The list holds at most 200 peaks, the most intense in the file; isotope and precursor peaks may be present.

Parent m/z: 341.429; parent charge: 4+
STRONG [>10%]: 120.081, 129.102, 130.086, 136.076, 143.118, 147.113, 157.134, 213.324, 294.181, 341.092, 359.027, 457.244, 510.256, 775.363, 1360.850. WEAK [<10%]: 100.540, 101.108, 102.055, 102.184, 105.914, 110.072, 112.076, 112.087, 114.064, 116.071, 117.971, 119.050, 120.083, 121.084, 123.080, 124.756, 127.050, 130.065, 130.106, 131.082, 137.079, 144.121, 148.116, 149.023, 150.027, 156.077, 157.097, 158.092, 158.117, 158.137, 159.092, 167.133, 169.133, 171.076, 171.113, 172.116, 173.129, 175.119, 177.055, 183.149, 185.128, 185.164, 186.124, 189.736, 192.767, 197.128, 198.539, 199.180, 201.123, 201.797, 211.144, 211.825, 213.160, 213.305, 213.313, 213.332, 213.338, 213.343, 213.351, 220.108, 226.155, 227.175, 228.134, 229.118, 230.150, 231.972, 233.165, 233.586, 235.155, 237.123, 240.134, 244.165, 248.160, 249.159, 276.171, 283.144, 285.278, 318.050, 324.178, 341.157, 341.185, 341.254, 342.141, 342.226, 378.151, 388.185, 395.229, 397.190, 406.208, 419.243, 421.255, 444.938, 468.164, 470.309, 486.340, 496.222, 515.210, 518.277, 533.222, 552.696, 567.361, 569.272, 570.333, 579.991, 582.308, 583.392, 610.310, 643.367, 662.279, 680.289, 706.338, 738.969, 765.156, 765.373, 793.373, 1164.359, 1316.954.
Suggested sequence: IFHHNGSLYFK
Match probability: 0.90
Modifications: none | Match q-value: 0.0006 | Residues whose order the peaks leave open: I1-G6
Annotation: {"136.08": "imm. Y", "147.11": "y(1)", "129.10": "y(1)-H2O", "294.18": "y(2)", "120.08": "imm. F", "130.09": "y(1)-NH3", "457.24": "y(3)", "775.36": "b(7)-H2O", "233.17": "a(2)", "110.07": "imm. H", "137.08": "imm. Y isotope", "793.37": "b(7)", "276.17": "y(2)-H2O", "388.19": "b(7)-H2O(2+)", "397.19": "b(7)(2+)", "201.12": "internal-SL", "148.12": "y(1) isotope", "130.11": "y(1)-H2O isotope", "121.08": "imm. F isotope", "101.11": "imm. K", "173.13": "internal-SL-CO", "570.33": "y(4)", "706.34": "b(6)"}

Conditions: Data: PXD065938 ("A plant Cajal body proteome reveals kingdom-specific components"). Organism(s): Nicotiana benthamiana. Sample conditions: material: leaf; extract: streptavidin-enriched biotinylated proteins; treatment: biotin labelling; method: Q Exactive HF, top7; pooled peak list. For digestion, trypsin was used. Fragment m/z values are singly charged equivalents where a charge could be assigned, and as recorded otherwise.